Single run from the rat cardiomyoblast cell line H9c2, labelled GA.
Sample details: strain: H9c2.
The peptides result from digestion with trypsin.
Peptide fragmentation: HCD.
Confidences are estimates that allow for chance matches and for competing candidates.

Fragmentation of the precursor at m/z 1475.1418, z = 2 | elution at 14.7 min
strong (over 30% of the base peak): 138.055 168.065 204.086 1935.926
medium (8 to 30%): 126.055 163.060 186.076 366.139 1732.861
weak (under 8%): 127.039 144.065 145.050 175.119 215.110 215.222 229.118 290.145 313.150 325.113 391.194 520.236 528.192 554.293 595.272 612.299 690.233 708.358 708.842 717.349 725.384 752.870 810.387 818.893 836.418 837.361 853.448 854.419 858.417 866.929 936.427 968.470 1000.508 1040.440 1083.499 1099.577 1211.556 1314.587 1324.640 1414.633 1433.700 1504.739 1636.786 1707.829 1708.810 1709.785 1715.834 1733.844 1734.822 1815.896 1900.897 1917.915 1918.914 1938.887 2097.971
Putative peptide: LDAPTNLQFVN[Glycan:HexNAc2Hex5]ETDR
Reliability: very likely, 90%
Mods: an N-glycan of composition HexNAc2Hex5 on N11
Calculated monoisotopic mass: 2948.2656 Da
Mass error: +1.2 ppm
Bond coverage: 12 of 14
Residues whose order the peaks leave open: P4-N6
Annotated peaks: y1 (175.119), y2 (290.145), y3 (391.194), y4 (520.236), y12 (1433.700), y12²⁺ (717.349), y13 (1504.739), y13²⁺ (752.870), y14²⁺ (810.387), b2 (229.118), b6 (612.299), b7 (725.384), b8 (853.448), b9 (1000.508), b10 (1099.577), y12-NH3²⁺ (708.842), b6-NH3 (595.272), b7-NH3 (708.358), b8-NH3 (836.418), oxonium HexNAc fragment (138.055), oxonium HexNAc fragment (144.065), oxonium HexNAc-2H2O (168.065), oxonium HexNAc-H2O (186.076), oxonium HexNAc (204.086), oxonium HexHexNAc (366.139), oxonium Hex2HexNAc (528.192), Y0²⁺ (866.929), Y1²⁺ (968.470), Y0 (1732.861), Y1 (1935.926), internal PTN (313.150), internal PTNLQ (554.293)